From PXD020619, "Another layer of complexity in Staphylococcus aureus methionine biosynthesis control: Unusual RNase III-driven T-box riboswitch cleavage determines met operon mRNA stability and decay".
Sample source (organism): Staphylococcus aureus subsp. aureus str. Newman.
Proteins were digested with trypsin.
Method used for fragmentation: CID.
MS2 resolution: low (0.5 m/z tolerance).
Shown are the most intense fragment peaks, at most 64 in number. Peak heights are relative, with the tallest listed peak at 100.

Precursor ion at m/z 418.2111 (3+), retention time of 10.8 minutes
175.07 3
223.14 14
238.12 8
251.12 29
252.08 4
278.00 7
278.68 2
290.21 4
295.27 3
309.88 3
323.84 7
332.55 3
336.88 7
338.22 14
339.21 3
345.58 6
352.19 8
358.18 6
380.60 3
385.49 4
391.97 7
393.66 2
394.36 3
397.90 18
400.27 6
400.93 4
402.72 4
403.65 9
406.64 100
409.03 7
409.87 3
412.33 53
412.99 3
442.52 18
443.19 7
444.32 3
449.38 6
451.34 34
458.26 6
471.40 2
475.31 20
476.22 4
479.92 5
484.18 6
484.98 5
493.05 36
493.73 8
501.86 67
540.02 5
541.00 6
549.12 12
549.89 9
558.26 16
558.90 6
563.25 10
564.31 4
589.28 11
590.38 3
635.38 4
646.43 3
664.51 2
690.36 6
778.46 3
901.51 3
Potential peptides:
1) HLTPNTNHYR, 0.99
PTMs: none | Chemical formula: C54H81N19O16 | Theoretical neutral mass: 1251.6109 Da | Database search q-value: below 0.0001 | From protein: Rqc2 homolog RqcH (rqcH, A0A0H3K7Q0) | Neutral mass: 1251.611 Da | Stretches of unproven order: none
Annotated peaks: y1 at 175.07, a2 at 223.14, y3^2+ at 238.12, b2 at 251.12, y2 at 338.22, b3 at 352.19, y6^2+ at 402.72, p-H2O^3+ at 412.33, y7^2+ at 451.34, y3 at 475.31, y3 13C at 476.22, y8^2+ at 501.86, y9^2+ at 558.26, b5 at 563.25, b5 13C at 564.31, y4 at 589.28, y4 13C at 590.38, y5 at 690.36, b7 at 778.46, y7 at 901.51